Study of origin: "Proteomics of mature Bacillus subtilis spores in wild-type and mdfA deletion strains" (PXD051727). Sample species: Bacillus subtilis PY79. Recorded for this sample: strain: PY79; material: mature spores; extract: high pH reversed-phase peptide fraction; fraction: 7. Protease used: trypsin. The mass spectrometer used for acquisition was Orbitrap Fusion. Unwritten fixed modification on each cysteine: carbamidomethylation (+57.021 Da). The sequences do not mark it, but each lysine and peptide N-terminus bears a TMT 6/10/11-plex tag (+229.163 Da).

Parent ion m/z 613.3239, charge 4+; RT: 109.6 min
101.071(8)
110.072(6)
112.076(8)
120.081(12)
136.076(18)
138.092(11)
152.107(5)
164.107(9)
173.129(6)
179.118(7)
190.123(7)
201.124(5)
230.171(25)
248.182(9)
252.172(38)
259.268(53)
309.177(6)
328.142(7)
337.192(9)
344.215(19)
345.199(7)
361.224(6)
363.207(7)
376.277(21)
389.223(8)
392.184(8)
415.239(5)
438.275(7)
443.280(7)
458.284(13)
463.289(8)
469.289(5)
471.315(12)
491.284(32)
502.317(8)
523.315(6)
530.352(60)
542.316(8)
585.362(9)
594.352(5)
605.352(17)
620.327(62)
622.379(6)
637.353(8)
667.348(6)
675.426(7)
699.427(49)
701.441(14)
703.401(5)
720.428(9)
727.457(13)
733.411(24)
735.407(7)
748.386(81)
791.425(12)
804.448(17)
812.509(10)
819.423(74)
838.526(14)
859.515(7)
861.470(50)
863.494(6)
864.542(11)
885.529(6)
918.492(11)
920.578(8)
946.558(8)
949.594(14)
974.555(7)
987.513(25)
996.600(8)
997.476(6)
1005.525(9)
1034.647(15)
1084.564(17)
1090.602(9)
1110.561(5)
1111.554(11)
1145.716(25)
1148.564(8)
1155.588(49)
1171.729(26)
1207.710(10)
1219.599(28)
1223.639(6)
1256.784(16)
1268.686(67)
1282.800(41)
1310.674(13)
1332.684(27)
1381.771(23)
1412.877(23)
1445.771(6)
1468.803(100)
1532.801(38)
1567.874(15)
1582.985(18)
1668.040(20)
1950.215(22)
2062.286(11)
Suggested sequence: NFEQAVSIIAEQFQAM[+15.9949]K with a sodium ion in place of a proton (+21.982 Da) (unlocalised), 90%
Labelled peaks: 376.277: y1, 523.315: y2, 594.352: y3, 1148.564: y7, 1219.599: y8, 1332.684: y9, 1445.771: y10, 1532.801: y11, 344.215: b1, 491.284: b2, 620.327: b3, 748.386: b4, 819.423: b5, 918.492: b6, 1005.525: b7, 530.352: y3-CH4SO, 1084.564: y7-CH4SO, 1268.686: y9-CH4SO, 1381.771: y10-CH4SO, 1468.803: y11-CH4SO, 1567.874: y12-CH4SO, 987.513: b7-H2O, 463.289: a2, 791.425: a5, 101.071: imm Q, 120.081: imm F, 230.171: whole tag